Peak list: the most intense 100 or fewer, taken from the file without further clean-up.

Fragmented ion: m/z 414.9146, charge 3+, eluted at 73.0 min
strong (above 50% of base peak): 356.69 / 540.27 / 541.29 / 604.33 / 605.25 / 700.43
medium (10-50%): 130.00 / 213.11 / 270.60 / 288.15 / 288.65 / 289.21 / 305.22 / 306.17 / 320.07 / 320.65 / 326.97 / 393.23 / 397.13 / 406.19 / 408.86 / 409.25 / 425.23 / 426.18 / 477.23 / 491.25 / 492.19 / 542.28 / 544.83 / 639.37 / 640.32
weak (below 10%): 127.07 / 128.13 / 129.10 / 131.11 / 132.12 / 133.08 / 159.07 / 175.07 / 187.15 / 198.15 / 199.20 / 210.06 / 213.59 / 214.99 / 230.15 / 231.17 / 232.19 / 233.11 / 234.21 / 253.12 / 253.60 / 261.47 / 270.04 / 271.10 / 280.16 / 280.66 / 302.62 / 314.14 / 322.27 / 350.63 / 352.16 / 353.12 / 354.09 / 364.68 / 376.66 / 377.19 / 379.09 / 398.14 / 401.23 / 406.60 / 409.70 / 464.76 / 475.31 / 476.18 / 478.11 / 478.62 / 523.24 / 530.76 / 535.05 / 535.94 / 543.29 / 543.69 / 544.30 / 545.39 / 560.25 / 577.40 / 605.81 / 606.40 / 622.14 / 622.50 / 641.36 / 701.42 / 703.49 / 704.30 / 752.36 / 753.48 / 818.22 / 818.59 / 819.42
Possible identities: {"[TMTpro]-WLVDHLR": 0.99}
Modified residues: a TMTpro tag on the N-terminus; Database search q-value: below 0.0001; Measured neutral mass: 1241.722 Da; Order not fixed by the main ion series: none
Labelled peaks: 159.07 -> immonium W, 175.07 -> y1, 213.11 -> y3++, 270.60 -> y4++, 288.15 -> y2, 320.07 -> y5++, 376.66 -> y6++, 409.25 -> precursor-H2O+++, 425.23 -> y3, 478.62 -> b5++, 491.25 -> b1, 492.19 -> b1 iso1, 540.27 -> y4, 604.33 -> b2, 639.37 -> y5, 703.49 -> b3, 704.30 -> b3 iso1, 752.36 -> y6, 753.48 -> y6 iso1, 818.59 -> b4

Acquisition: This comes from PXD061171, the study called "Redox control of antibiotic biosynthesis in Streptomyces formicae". Source species: Streptomyces formicae. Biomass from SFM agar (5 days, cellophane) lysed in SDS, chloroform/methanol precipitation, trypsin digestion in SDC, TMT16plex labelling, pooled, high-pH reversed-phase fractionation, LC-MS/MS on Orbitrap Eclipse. Recorded for this sample: material: whole-cell biomass; medium: SFM agar; time: 5 days growth. Digestion was done with trypsin. Mass spectrometer Orbitrap Eclipse, fragmentation CID. Fragment m/z values are accurate only to about 0.5.